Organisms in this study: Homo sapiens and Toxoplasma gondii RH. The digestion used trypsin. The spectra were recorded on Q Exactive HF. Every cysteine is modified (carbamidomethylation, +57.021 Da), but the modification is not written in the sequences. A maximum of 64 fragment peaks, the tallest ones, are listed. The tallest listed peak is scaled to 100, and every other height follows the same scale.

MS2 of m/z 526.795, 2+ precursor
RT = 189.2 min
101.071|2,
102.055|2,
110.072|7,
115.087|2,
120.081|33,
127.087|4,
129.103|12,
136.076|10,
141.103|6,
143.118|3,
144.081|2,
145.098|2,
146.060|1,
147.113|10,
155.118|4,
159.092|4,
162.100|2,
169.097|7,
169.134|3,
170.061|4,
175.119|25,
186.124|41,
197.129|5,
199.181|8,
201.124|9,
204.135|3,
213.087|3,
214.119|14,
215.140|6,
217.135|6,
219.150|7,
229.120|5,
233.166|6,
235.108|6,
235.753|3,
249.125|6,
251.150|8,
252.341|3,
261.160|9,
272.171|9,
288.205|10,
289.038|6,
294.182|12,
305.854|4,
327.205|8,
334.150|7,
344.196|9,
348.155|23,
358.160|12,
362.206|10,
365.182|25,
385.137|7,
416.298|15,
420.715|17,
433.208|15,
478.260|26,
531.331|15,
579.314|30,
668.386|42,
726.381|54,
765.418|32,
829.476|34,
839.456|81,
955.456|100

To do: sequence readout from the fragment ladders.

A precursor at m/z 526.795 with charge 2+ means a neutral mass of 1051.575 Da.

y series read C-terminus first; origin at water plus a proton (19.018):
y1 147.113: +128.095 = K
y 365.182: +218.069 = a gap that could be A + M(+15.99), or M + S
y 478.260: +113.078 = L/I
y 579.314: +101.054 = T
y 726.381: +147.067 = F
y 839.456: +113.075 = L/I
MH+ - last y ion: 213.13 = a gap that could be G + R, or N + V

b series, reading in from the N-terminus, initial value a proton (1.007):
b2 214.119: +213.112 = a gap that could be G + R, or N + V
b3 327.205: +113.086 = L/I

Together the steps give (213.112 Da)LFTL(218.069 Da)K, with each open stretch written as its mass. L stands for leucine or isoleucine, which have the same mass.

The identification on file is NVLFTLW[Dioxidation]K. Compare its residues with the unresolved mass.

The gap of 213.112 is NV, calculated 213.111.
The gap of 218.069 is W[Dioxidation], calculated 218.069.
Calculated mass 1051.570 Da; observed 1051.575 Da.

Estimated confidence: 90%
Annotated peaks: y6 at 839.456 | y5 at 726.381 | a2 at 186.124 | immonium F at 120.081 | y4 at 579.314 | y3 at 478.260 | y2 at 365.182 | y2-NH3 at 348.155 | int(TLW[Dioxidation]) at 433.208 | b2 at 214.119 | y1-H2O at 129.103 | int(LFT) at 362.206 | y1 at 147.113 | int(LFT-H2O) at 344.196 | b3 at 327.205 | immonium W at 159.092